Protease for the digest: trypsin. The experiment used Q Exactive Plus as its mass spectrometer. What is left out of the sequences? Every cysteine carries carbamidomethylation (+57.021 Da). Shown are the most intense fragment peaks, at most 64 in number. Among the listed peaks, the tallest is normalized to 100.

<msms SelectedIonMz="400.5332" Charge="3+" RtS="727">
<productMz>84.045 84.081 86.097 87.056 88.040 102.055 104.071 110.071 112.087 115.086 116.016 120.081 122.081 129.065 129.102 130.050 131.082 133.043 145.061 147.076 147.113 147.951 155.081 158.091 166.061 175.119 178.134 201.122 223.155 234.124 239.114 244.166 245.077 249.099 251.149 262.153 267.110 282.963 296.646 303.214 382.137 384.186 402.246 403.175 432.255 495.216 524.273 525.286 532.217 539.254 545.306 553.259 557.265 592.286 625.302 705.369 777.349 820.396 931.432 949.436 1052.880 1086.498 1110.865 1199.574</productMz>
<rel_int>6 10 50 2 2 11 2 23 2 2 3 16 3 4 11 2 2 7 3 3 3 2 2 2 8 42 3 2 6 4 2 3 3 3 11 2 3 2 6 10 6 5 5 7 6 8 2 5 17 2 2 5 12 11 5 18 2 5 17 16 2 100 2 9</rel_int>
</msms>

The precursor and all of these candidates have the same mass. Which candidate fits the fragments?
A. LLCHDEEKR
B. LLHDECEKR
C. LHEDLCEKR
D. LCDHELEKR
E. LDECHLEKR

C, sequence LHEDLCEKR. Compare the matched b and y ions: 5 for A, 6 for B, 11 for C, 4 for D and 4 for E.

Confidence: near certain, 99%
Peaks accounted for:
ion	m/z
E-H2O immonium	84.05
K-NH3 immonium	84.08
L/I immonium	86.10
D immonium	88.04
E immonium	102.06
H immonium	110.07
R-NH3 immonium	112.09
C(cam) immonium	133.04
y1-NH3	158.09
y1	175.12
a2	223.16
HE-CO internal	239.11
ED internal	245.08
HE-H2O internal	249.10
b2	251.15
HE internal	267.11
y4++	296.65
y2	303.21
HED internal	382.14
y3	432.26
b4	495.22
y4	592.29
y5	705.37
y6	820.40
y7-H2O	931.43
y7	949.44
y8	1086.50
p	1199.57